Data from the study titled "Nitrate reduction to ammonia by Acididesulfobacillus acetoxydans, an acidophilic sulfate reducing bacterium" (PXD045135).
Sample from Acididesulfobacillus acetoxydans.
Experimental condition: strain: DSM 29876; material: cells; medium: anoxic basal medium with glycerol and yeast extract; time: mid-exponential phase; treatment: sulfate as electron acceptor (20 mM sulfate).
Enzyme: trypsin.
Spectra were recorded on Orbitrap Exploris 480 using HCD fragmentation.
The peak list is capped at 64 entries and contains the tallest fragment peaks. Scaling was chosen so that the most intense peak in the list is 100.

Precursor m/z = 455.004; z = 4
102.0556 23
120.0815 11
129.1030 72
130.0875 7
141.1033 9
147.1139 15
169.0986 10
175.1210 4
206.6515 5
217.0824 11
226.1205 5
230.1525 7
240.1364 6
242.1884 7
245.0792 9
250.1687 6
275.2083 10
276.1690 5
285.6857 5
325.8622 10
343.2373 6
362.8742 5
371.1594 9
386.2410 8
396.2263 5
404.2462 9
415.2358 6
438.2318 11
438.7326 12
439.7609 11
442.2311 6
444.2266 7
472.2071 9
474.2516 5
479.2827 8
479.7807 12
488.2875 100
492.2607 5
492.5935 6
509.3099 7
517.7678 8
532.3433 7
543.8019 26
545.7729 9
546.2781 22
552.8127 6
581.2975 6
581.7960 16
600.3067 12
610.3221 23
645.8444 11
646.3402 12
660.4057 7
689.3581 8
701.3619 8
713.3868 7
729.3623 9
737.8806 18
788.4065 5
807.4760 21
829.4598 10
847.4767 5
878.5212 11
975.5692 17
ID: IKTPSADEPAFQKEKK
ID confidence: 0.99
Modifications: none
Formula: C81H133N21O26
Calculated monoisotopic mass: 1815.9731 Da
Matched intensity: 76%
From protein: succinate dehydrogenase (DEACI_2530, A0A8S0X5Q6)
Position in protein: 412-427
Precursor neutral mass: 1815.987 Da
Stretches of unproven order: I1-K2
What each peak is: imm(E) (102.0556), imm(F) (120.0815), y1-H2O (129.1030), y1-NH3 (130.0875), PA-CO internal (141.1033), y1 (147.1139), PA internal (169.0986), DE-CO internal (217.0824), KT internal (230.1525), b2 (242.1884), DE internal (245.0792), y2 (275.2083), y8+++ (325.8622), b3 (343.2373), PSAD internal (371.1594), y3-H2O (386.2410), y3 (404.2462), y7++ (439.7609), PAFQ internal (444.2266), y8-H2O++ (479.2827), y8-NH3++ (479.7807), y8++ (488.2875), y13+++ (492.2607), y13+++ M+1 (492.5935), b5-H2O (509.3099), y4 (532.3433), y9-H2O++ (543.8019), y9++ (552.8127), y10++ (610.3221), y11++ (645.8444), y11++ M+1 (646.3402), y5 (660.4057), y12++ (689.3581), PAFQKE internal (701.3619), b7 (713.3868), y13-NH3++ (729.3623), y13++ (737.8806), y14++ (788.4065), y6 (807.4760), y7 (878.5212), y8 (975.5692)